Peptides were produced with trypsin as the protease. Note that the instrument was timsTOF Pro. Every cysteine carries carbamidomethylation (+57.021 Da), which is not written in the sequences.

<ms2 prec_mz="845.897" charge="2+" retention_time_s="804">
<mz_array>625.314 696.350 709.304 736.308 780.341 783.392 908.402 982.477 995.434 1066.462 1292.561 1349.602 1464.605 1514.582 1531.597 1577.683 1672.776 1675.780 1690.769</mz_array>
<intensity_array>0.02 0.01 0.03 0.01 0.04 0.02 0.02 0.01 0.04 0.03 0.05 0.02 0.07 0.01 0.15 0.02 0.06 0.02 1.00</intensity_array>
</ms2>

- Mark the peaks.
  709.30 -> y7, 780.34 -> y8 +A, 908.40 -> y9 +Q, 995.43 -> y10 +S, 1066.46 -> y11 +A, 1292.56 -> y13 +PE, 1464.61 -> y15 +DG, 1577.68 -> y16 +I, 625.31 -> b6, 696.35 -> b7 +A, 982.48 -> b10 +SQA, 1690.77 -> parent

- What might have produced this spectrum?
  1. IIDGPEASQAGTDSSSR, probability 0.99

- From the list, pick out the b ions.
  b6, b7 and b10.

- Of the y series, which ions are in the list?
  y7, y8, y9, y10, y11, y13, y15 and y16.

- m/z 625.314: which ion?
  The annotation at m/z 625.314 is b6, which stands for the first 6 residues (IIDGPE), charge 1+.

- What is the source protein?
  Uncharacterized protein (PDIGIT_LOCUS5153, A0A9W4XHH6), residues 637 to 653.